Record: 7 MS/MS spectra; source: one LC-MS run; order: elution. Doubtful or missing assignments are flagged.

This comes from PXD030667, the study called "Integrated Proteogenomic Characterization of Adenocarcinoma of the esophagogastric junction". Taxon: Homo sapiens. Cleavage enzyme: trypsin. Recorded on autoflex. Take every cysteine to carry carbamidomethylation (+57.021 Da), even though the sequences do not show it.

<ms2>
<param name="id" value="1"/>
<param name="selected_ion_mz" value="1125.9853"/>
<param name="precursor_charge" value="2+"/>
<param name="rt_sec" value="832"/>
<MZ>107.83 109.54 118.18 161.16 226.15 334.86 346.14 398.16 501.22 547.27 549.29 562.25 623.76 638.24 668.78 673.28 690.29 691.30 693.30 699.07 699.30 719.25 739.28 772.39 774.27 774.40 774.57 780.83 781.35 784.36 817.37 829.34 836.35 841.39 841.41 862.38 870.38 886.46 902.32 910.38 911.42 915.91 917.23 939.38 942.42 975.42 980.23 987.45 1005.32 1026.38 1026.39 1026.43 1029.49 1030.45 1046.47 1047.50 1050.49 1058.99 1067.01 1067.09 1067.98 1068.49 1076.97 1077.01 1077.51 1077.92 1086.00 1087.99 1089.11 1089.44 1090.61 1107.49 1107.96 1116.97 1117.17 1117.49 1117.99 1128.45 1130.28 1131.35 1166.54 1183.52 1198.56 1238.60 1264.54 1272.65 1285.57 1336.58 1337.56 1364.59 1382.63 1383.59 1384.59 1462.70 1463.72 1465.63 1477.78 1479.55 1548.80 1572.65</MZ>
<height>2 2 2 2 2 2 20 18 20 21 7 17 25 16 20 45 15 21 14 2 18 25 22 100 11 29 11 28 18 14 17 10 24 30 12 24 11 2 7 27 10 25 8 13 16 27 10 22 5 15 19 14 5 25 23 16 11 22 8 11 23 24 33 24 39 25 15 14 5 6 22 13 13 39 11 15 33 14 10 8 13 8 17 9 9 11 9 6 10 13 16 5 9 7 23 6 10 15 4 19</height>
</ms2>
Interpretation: SSQTGTEPGAAHTSS(ph)PQPSTSR
Conf.: unlikely
Observed mass: 2249.956 Da
Explained peaks:
772.39	y7+
673.28	b7-H2O+
1077.51	precursor-H3PO4++ iso1
1116.97	precursor-H2O++
1117.99	precursor-NH3++ iso1
780.83	y15++
1030.45	y20-NH3++
623.76	y11-H2O++
836.35	y16-H2O++
1077.01	precursor-H3PO4++
987.45	b11+
691.30	b7+
562.25	b6+
1117.49	precursor-NH3++
1479.55	b15+
1026.43	y9+
939.38	y8+
1107.49	b12-NH3+
1166.54	y11-H3PO4+
841.41	y8-H3PO4+
1264.54	y11+
1462.70	y15-H3PO4+
1029.49	y10-H3PO4+

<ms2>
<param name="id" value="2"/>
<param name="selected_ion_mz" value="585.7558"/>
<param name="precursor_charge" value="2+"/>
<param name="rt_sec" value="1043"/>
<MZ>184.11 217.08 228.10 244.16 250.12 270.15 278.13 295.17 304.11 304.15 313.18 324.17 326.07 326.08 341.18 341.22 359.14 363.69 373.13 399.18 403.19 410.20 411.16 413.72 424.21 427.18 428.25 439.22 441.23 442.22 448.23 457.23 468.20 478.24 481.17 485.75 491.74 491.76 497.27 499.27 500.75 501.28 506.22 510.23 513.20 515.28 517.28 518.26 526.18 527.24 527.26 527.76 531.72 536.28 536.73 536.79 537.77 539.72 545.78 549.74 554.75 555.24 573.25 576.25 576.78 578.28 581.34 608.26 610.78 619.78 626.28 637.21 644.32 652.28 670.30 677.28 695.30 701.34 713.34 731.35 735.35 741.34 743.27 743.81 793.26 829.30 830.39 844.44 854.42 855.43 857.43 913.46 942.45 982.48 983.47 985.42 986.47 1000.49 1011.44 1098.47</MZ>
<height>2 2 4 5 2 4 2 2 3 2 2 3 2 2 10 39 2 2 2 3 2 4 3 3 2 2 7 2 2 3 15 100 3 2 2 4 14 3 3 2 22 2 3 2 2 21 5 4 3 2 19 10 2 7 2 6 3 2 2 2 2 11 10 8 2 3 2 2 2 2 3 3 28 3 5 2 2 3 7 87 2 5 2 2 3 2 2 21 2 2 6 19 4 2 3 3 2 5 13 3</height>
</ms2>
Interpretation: ASS(ph)LSESSPPK with an M+1 precursor
Conf.: confident
Theoretical neutral mass: 1168.5013 Da; Protein: LIM domain and actin-binding protein 1 (LIMA1, Q9UHB6); Observed mass: 1169.497 Da (M+1 peak)
Explained peaks:
457.23	y9-H3PO4++
731.35	y7+
341.22	y3+
644.32	y6+
500.75	y10-H3PO4++
515.28	y5+
844.44	y8+
913.46	y9-H3PO4+
1011.44	y9+
341.18	b4-H3PO4+
576.25	precursor-H2O++
428.25	y4+
713.34	y7-H2O+
244.16	y2+
1000.49	y10-H3PO4+
228.10	b3-H3PO4+
1098.47	y10+
497.27	y5-H2O+
506.22	y9++
304.11	int SES
637.21	b6-H2O+
526.18	b5+
413.72	y8-H2O++
326.07	b3+
549.74	y10++
829.30	b8+
217.08	int SE

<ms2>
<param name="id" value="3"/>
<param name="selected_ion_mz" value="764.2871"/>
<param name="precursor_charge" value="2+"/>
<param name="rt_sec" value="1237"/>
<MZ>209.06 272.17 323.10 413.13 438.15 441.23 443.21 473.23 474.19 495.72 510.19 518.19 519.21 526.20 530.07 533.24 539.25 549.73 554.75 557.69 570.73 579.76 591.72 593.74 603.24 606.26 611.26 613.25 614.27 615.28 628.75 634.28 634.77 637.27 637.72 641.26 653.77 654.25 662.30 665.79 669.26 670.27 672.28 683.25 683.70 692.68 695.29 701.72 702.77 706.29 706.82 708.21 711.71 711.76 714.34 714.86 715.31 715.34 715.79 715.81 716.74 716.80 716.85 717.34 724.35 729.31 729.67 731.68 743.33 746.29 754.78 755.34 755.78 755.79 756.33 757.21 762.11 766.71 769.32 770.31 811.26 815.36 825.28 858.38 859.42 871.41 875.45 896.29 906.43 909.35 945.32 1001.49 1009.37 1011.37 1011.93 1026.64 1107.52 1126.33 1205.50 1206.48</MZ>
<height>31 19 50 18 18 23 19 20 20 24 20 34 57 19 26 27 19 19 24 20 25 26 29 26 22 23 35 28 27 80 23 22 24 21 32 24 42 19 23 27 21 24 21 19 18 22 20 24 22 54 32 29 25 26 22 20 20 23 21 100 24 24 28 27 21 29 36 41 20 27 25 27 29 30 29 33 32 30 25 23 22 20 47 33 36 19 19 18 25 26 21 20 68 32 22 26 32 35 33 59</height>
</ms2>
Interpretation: DSS(ph)PSRDPSPVCGS
Conf.: possible
Could also be: DS(ph)SPSRDPSPVCGS - unlikely
Too few site-determining ions to place the modification firmly.
Observed mass: 1526.560 Da
Explained peaks (best match):
1009.37	b9+
519.21	y5+
323.10	y3+
825.28	b7+
1205.50	b11+
1107.52	b11-H3PO4+
755.78	precursor-NH3++
614.27	y12-H3PO4++
579.76	y11++
711.76	b13++
606.26	y6+
702.77	b13-H2O++
603.24	b11++
634.28	b12-H3PO4++
715.31	precursor-H3PO4++
654.25	y12-H2O++
683.25	b12++
413.13	b7++

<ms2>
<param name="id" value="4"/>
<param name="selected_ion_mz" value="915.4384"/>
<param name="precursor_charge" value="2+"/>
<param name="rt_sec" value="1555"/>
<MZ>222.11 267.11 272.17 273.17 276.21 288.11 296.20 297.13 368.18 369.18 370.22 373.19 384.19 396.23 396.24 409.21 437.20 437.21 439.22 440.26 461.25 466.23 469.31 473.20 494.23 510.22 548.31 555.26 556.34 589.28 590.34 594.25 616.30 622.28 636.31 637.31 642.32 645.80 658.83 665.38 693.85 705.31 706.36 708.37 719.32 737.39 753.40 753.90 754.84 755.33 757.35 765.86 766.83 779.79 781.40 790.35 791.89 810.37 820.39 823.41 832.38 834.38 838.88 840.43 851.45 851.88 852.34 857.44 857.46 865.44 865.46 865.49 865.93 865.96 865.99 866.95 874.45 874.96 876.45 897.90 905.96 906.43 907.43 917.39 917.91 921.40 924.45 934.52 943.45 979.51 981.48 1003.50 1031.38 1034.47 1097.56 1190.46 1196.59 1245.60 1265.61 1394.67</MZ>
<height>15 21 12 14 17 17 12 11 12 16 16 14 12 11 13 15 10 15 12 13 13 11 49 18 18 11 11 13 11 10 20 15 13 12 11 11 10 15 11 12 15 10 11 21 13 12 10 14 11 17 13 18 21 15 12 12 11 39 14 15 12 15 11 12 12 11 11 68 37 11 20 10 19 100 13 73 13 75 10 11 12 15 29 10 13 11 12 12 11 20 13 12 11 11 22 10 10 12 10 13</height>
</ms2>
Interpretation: LGEHGQLDGLSSS(ph)PPKK
Conf.: possible
Could also be: LGEHGQLDGLS(ph)SSPPKK - unlikely; LGEHGQLDGLSS(ph)SPPKK - unlikely
Too few site-determining ions to place the modification firmly.
Observed mass: 1828.862 Da
Explained peaks (best match):
469.31	y4+
810.37	y7+
907.43	b9+
765.86	y14++
494.23	b5+
906.43	precursor-H2O++
437.21	b4+
757.35	y14-NH3++
622.28	b6+
832.38	b8-H2O+
781.40	y15-H3PO4++
1003.50	b10-NH3+
636.31	y5+
589.28	b12-NH3++

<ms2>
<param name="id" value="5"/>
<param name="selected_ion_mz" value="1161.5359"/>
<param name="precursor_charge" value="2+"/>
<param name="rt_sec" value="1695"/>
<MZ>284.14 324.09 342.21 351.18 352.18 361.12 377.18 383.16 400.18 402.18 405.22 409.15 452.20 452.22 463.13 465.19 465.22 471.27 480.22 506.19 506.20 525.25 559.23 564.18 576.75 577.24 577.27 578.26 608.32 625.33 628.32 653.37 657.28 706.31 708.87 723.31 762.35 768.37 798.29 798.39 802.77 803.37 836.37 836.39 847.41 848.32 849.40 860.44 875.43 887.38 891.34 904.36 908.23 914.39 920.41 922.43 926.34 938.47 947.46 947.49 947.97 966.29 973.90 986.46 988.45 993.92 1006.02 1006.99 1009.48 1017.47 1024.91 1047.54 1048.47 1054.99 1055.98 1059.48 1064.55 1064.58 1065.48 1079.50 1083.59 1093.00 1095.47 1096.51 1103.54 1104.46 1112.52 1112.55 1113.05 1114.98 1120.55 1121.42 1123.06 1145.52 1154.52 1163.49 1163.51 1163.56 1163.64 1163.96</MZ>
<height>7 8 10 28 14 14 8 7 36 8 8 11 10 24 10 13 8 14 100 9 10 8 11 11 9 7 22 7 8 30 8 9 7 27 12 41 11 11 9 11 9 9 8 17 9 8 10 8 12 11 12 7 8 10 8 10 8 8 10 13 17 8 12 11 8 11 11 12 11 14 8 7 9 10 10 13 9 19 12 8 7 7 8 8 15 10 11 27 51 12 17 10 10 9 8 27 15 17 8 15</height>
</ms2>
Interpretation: VNHEPEPAGGATPGATLPKS(ph)PSQ
Conf.: confident
Theoretical neutral mass: 2321.0689 Da; Protein: Myc box-dependent-interacting protein 1 (BIN1, O00499); Observed mass: 2321.057 Da
Explained peaks:
480.22	b4+
1113.05	precursor-H3PO4++ iso1
723.31	y6+
400.18	y4-H3PO4+
625.33	y6-H3PO4+
351.18	b3+
706.31	b6+
1112.55	precursor-H3PO4++
577.27	b5+
1064.58	y11-H3PO4+
836.39	y7+
1059.48	b11+
947.49	b20-H3PO4++
1065.48	y10+
986.46	y20++
1006.02	y21-H3PO4++
914.39	b9-NH3+
1054.99	y21++
1145.52	y11-NH3+
1048.47	y10-NH3+
803.37	b7+
988.45	b10+
1079.50	b22-H2O++
920.41	y8-NH3+
577.24	int PKS(ph)PS

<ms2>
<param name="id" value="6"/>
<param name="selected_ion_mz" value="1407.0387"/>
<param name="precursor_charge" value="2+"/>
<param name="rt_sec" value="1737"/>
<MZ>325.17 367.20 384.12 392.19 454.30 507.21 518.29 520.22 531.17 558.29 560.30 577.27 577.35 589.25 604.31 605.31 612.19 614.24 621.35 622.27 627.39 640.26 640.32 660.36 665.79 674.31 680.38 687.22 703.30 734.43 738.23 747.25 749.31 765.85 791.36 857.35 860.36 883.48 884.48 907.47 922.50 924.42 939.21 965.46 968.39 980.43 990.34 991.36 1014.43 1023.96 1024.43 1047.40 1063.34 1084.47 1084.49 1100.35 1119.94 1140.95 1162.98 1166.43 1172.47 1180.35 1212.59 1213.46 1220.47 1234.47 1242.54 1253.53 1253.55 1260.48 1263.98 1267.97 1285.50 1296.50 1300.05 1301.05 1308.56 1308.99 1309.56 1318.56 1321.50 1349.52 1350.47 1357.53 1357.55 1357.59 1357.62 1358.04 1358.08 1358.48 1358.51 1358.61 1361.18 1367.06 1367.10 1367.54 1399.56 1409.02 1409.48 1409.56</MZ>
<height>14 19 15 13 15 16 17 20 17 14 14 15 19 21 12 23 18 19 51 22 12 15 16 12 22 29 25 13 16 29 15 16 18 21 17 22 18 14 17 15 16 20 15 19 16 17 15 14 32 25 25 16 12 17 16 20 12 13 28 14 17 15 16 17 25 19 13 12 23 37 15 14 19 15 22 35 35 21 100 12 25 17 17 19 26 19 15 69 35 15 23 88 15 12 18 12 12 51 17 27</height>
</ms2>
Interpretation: KQQHVISTEEGDMMETNS(ph)T(ph)DDEK with an M+1 precursor
Conf.: unlikely
Could also be: KQQHVISTEEGDMMET(ph)NST(ph)DDEK with an M+1 precursor - unlikely
Too few site-determining ions to place the modification firmly.
Observed mass: 2812.063 Da (M+1 peak)
Explained peaks (best match):
621.35	b5+
1260.48	b21-NH3++
1014.43	b18-H3PO4++
734.43	b6+
1357.55	precursor-H3PO4++
589.25	y5-H3PO4+
367.20	b3-H2O+
1047.40	y18-H3PO4++
922.50	b8+
1180.35	y9-H2O+
687.22	y5+
604.31	b5-NH3+

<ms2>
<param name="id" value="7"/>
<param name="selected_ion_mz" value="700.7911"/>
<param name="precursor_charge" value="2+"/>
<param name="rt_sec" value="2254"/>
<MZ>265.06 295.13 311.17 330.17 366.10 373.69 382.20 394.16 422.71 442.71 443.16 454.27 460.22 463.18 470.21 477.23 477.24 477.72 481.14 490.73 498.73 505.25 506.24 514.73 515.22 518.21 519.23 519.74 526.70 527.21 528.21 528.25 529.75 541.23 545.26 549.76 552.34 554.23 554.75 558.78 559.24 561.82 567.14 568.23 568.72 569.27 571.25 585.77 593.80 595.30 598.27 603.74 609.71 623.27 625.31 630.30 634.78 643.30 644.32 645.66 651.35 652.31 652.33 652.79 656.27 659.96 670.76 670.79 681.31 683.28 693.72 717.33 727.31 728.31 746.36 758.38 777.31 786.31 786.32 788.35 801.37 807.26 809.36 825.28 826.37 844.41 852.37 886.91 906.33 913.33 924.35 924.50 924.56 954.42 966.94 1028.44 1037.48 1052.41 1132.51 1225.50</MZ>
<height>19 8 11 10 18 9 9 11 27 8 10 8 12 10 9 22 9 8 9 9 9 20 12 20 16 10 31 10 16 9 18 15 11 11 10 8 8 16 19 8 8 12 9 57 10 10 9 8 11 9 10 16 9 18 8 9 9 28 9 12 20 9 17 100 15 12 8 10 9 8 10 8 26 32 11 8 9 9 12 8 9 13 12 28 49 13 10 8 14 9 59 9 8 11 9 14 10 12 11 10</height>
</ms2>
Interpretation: S(ph)PTMEQAVQTASA
Conf.: probable
Theoretical neutral mass: 1399.5691 Da; Protein: Protein LSM14 homolog A (LSM14A, Q8ND56); Observed mass: 1399.568 Da
Explained peaks:
924.35	b8+
826.37	b8-H3PO4+
825.28	b7+
727.31	b7-H3PO4+
477.23	y5+
265.06	b2+
366.10	b3+
528.21	b5-H3PO4+
656.27	b6-H3PO4+
906.33	b8-H2O+
807.26	b7-H2O+
1052.41	b9+
954.42	b9-H3PO4+
630.30	y7-NH3+
758.38	y8-NH3+